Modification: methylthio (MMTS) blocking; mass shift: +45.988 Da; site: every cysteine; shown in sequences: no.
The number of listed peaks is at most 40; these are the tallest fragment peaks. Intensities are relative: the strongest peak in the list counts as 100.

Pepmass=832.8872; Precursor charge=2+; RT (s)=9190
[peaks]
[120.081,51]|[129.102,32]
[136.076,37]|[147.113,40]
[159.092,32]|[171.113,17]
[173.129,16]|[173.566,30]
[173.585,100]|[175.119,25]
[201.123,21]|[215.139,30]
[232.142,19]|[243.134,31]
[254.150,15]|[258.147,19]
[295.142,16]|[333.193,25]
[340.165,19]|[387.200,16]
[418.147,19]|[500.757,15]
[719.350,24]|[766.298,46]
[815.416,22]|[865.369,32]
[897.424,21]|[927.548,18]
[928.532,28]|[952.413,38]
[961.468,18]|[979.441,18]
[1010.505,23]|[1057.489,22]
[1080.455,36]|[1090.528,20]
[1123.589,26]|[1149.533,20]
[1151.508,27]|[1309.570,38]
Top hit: EILGTAQSVGCNVDGR
Estimated confidence: secure
Elemental formula: C66H113N21O25S2
Calculated mass: 1663.7658 Da
Precursor error: -3.6 ppm
Bond coverage: 9 of 15
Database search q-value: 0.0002
Source protein: Large ribosomal subunit protein uL11 (Rpl12, P35979)
Observed mass: 1663.760 Da
Order not fixed by the main ion series: E1-I2, G4-T5, G10-D14
Peak identities: y1 175.119 | a2 215.139 | y2 232.142 | b2 243.134 | y7 766.298 | y8 865.369 | y9 952.413 | y10 1080.455 | y11 1151.508 | y13 1309.570

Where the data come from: The sample was taken from Mus musculus. Sample details: material: lacrimal gland; strain: NOR/LtJ (NOD-derived); health: Sjögren's disease model (dry eye); time: 38 weeks of age; extract: urea lysate, S-Trap tryptic digest. The digesting enzyme was trypsin. Instrument: Orbitrap Fusion ETD, HCD.